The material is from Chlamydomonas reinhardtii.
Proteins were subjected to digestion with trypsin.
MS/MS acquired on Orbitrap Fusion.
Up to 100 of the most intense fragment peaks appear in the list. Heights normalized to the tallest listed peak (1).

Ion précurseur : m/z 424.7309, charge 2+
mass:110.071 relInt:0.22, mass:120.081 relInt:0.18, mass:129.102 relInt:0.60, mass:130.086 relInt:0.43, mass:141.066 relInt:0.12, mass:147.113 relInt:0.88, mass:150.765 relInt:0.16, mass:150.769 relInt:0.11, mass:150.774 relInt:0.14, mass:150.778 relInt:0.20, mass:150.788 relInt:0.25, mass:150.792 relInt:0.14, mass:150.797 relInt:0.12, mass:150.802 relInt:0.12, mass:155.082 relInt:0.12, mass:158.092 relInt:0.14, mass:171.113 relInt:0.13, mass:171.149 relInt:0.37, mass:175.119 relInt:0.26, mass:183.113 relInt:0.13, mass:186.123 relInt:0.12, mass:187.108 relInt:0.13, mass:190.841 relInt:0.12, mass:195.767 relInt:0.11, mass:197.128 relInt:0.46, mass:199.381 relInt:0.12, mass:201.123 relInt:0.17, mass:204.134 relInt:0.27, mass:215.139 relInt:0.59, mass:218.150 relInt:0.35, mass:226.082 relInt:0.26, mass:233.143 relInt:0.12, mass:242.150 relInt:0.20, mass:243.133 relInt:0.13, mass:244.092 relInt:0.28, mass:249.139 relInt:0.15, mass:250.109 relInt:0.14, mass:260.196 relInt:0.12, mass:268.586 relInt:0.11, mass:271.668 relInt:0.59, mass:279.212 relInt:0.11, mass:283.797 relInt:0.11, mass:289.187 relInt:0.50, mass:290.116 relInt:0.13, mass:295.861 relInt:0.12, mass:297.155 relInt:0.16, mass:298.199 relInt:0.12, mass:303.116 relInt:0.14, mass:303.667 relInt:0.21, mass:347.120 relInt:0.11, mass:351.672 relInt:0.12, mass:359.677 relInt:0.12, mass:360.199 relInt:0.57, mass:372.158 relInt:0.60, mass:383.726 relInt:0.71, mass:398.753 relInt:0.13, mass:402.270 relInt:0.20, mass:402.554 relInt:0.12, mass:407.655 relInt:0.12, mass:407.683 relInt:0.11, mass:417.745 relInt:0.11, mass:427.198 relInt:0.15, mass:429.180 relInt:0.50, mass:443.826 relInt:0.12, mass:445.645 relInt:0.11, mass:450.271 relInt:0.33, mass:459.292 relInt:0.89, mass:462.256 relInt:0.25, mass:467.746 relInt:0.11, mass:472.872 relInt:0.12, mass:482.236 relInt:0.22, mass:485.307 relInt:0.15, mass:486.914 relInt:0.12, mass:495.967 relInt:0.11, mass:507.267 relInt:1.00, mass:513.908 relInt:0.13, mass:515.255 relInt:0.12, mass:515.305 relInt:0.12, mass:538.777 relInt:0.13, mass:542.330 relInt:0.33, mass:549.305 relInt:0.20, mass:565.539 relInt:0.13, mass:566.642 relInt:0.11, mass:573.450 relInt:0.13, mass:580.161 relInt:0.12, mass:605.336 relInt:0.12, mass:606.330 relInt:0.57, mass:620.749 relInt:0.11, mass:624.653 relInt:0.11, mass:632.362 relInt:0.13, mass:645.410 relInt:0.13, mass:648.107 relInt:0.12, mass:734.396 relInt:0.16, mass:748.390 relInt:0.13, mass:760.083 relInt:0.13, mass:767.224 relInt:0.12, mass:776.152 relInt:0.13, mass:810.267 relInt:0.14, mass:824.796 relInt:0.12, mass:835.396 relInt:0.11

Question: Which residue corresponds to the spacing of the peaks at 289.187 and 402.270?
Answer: The gap is 113.083, which matches leucine or isoleucine (L/I), residue mass 113.084.

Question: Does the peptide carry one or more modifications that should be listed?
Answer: Yes, the peptide carries oxidation on M3.

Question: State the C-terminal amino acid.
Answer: K (lysine).

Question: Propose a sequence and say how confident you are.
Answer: ELM[Oxidation]GLAAK
Certainty: secure

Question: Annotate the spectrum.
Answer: y1-H2O 129.102, y1-NH3 130.086, y1 147.113, y2-NH3 201.123, a2 215.139, y2 218.150, GLA internal 242.150, b2 243.133, y6-CH4SO++ 271.668, y3 289.187, y6++ 303.667, b3-H2O 372.158, y4 402.270, b4-H2O 429.180, y5 459.292, y6-CH4SO 542.330, y6 606.330

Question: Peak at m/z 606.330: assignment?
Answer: Assignment for m/z 606.330: y6, i.e. the last 6 residues (MGLAAK), charge 1+.

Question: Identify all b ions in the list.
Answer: b2.

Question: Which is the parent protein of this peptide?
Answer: Acyl-coenzyme A oxidase (CHLRE_11g467350v5, A0A2K3D821), residues 456 to 463.

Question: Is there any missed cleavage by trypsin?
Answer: Count: 0.